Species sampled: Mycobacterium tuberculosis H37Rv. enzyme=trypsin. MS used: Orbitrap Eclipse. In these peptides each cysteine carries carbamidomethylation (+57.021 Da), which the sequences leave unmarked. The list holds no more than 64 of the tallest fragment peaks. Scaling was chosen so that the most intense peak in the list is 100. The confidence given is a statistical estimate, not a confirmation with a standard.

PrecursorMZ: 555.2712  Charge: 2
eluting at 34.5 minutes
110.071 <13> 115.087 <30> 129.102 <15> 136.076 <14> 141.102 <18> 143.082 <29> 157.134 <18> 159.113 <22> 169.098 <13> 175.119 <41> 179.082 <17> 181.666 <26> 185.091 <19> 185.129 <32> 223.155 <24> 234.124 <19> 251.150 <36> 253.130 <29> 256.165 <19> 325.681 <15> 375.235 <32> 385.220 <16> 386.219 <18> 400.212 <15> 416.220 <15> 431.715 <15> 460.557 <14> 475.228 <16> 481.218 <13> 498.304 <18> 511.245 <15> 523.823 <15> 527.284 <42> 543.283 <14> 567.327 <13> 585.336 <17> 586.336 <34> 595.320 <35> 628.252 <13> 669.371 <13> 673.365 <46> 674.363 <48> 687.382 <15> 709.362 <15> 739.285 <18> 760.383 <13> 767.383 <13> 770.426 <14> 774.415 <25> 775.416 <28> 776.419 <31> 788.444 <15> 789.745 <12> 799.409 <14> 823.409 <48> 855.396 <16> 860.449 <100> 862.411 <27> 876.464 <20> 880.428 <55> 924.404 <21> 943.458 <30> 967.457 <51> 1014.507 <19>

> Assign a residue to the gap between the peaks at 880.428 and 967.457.
The match is serine (S): gap 87.029, residue mass 87.032.

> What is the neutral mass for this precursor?
With 1.00728 as the proton mass, (m/z − 1.00728) × 2 = 1108.528 Da.

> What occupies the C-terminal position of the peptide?
Arginine, written R.

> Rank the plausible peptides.
AASGGGNGYSLR
ID confidence: near certain, 99%
Other possibilities: none close

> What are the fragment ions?
y1 = 175.119 | y3 = 375.235 | y5 = 595.320 | y6 = 709.362 | y8 = 823.409 | y9 = 880.428 | y10 = 967.457 | b2 = 143.082 | y9-H2O = 862.411 | y9-H2O^2+ = 431.715 | y10-H2O^2+ = 475.228 | a2 = 115.087 | immonium Y = 136.076
Further peaks fit a co-eluting peptide: RVELSTTTTSGERPK, charge 3, m/z 554.63; its peaks: b3 = 385.220 | b4 = 498.304 | b5 = 585.336 | y6 = 673.365 | y7 = 774.415